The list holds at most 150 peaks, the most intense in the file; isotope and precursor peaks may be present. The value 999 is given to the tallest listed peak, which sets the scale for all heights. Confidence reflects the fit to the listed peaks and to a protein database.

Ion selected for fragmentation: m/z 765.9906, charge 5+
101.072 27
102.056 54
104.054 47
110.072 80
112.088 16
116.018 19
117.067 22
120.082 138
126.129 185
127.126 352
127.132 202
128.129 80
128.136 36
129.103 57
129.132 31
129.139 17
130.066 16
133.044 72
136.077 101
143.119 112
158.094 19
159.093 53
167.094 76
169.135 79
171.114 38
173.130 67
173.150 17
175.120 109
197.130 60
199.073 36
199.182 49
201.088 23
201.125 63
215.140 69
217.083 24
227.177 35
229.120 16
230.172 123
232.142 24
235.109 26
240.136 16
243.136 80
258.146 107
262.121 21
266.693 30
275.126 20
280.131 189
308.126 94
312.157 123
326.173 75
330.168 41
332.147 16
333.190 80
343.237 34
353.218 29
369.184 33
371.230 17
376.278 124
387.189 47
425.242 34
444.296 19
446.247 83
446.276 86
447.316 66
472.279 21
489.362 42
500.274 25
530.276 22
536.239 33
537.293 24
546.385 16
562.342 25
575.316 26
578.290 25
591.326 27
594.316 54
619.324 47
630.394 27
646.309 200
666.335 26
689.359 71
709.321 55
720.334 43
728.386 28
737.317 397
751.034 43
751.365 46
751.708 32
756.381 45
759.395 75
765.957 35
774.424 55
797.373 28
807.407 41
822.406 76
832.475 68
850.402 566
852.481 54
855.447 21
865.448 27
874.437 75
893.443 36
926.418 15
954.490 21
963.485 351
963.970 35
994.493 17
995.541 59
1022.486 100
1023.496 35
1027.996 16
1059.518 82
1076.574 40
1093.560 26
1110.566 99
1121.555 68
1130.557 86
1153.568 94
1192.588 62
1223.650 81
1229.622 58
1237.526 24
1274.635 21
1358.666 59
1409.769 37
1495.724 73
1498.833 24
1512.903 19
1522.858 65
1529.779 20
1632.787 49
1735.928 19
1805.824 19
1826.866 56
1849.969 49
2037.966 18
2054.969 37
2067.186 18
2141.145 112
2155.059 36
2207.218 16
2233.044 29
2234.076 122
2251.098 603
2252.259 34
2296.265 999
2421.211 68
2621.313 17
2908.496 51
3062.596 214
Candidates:
* (tmt)-SEMC(cam)LILESLGIPVEVH(cam)HHEVAGQGQNEIGTR, 0.85
* (tmt)-SEMC(cam)LILESLGIPVEVHH(cam)HEVAGQGQNEIGTR, 0.05
The peaks do not settle the modification site.
Molecular formula: C160[13C]4H266N47[15N]O53S2
Monoisotopic mass: 3824.9141 Da
Mass error: +0.7 ppm
Organism: Cupriavidus necator
Residues the ladder does not order: S1-E2, M3-C4, S9-L10, G11-I12, P13-V14, E15-V16, G23-Q24, G25-Q26, G30-T31
Marked peaks, taking the likeliest candidate: 2251.098 -> y20, 850.402 -> b5, 737.317 -> b4, 127.126 -> reporter ion, 963.485 -> b6, 127.132 -> reporter ion, 126.129 -> reporter ion, 312.157 -> int. LES-H2O, 230.172 -> tag ion, 2234.076 -> y20-NH3, 175.120 -> y1, 258.146 -> int. SLG, 446.276 -> y4, 1130.557 -> y11, 446.247 -> b2, 1059.518 -> y10, 128.129 -> reporter ion, 110.072 -> immonium H, 333.190 -> y3, 822.406 -> a5, 326.173 -> int. PVE, 874.437 -> y8, 1495.724 -> y14, 133.044 -> immonium C(cam), 689.359 -> y6, 2421.211 -> y22, 1358.666 -> y13, 1229.622 -> y12, 1826.866 -> y16, 709.321 -> a4, 102.056 -> immonium E, 1632.787 -> y15, 104.054 -> immonium M, 619.324 -> int. PVEVH(cam), 387.189 -> int. ESLG, 751.365 -> y20+++ 13C, 756.381 -> int. PVEVH(cam)H, 751.034 -> y20+++, 330.168 -> int. LES, 1076.574 -> b7, 2054.969 -> y18, 128.136 -> reporter ion, 425.242 -> int. PVEV, 129.132 -> reporter ion, 101.072 -> immonium Q, 575.316 -> y5, 1274.635 -> b9-H2O, 158.094 -> y1-NH3, 2037.966 -> y18-NH3, 2621.313 -> y24, 129.139 -> reporter ion, 371.230 -> int. SLGI, 240.136 -> int. SLG-H2O, 1027.996 -> y18++, 112.088 -> immonium R-NH3

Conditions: Taxonomy: Cupriavidus necator H16. Experimental condition: strain: H16; material: cells. Peptides were generated by digestion with trypsin. Spectra from Q Exactive. Fragment m/z values are singly charged equivalents where a charge could be assigned, and as recorded otherwise.